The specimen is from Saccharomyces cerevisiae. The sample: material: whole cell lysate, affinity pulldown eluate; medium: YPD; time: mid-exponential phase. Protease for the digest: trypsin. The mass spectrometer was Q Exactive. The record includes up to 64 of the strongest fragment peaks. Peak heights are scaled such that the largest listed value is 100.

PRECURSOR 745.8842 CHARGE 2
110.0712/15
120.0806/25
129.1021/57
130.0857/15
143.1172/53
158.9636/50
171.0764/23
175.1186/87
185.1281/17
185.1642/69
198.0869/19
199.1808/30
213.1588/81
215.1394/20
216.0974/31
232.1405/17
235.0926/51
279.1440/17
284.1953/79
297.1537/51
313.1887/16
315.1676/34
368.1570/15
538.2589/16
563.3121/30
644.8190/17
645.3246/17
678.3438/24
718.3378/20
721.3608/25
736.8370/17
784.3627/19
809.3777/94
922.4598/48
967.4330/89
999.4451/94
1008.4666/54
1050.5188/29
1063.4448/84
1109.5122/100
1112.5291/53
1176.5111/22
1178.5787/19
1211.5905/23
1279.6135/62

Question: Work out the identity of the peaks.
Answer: 175.12 = y1+ +R, 563.31 = y5+, 678.34 = y6+ +D, 809.38 = y7+ +M, 922.46 = y8+ +I, 1050.52 = y9+ +Q, 1178.58 = y10+ +Q, 185.13 = b2+ +AL, 313.19 = b3+ +Q, 644.82 = y11-H2O++, 645.32 = y11-H2O++ isotope

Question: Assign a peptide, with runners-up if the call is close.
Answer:
1. ALQQQIMDSTTVR (very high, 99%)

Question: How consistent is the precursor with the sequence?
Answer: Using the theoretical m/z of 745.8852, one obtains an error of -1.4 ppm.

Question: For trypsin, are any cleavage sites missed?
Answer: No missed sites.

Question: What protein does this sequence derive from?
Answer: 1-acylglycerol-3-phosphate O-acyltransferase ICT1 (ICT1, Q12385), residues 32 to 44.

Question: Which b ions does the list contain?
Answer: b2 and b3.